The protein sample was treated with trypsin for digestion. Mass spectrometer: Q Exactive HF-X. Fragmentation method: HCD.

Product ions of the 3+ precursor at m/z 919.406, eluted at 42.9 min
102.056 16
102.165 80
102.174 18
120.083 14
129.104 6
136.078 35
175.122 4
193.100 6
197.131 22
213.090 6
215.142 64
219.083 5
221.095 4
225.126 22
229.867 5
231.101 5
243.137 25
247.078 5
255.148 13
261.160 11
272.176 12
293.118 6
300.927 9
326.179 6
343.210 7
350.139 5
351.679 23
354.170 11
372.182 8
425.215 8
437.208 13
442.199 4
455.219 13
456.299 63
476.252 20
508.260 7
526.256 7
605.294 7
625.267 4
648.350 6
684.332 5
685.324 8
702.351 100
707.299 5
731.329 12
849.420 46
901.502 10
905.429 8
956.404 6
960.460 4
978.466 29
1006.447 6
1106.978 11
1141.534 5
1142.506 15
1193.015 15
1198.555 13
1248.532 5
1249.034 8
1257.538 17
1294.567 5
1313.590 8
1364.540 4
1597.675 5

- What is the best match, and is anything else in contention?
  ELETASDVHGESGMDGYEFPESQNK
Confidence: near certain, 99%
Not ruled out: none found

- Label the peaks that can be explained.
  702.35 -> y6; 215.14 -> a2; 849.42 -> y7; 136.08 -> immonium Y; 978.47 -> y8; 243.14 -> b2; 351.68 -> y6(2+); 225.13 -> b2-H2O; 476.25 -> y4; 1257.54 -> y23(2+); 102.06 -> a1; 1193.02 -> y22(2+); 120.08 -> immonium F; 455.22 -> b4-H2O; 1198.56 -> y10; 1106.98 -> y20(2+); 354.17 -> b3-H2O; 261.16 -> y2; 685.32 -> y6-NH3; 1249.03 -> y23-NH3(2+); 425.22 -> y7(2+); 1313.59 -> y11; 372.18 -> b3; 605.29 -> y5; 526.26 -> b5-H2O; 956.40 -> y17(2+); 213.09 -> int(ET-H2O); 193.10 -> int(GY-CO); 129.10 -> y1-H2O; 293.12 -> int(YE); 1141.53 -> y9; 350.14 -> int(GYE); 1294.57 -> b13-H2O; 219.08 -> int(MD-CO); 1597.68 -> b16-H2O; 231.10 -> int(ET); 247.08 -> int(MD); 1248.53 -> b23(2+); 221.10 -> int(GY); 960.46 -> y8-H2O; 442.20 -> int(PESQ)

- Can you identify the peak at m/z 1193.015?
  That's y22(2+) at m/z 1193.015, in other words the last 22 residues (TASDVHGESGMDGYEFPESQNK), charge 2+.

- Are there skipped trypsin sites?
  None were missed.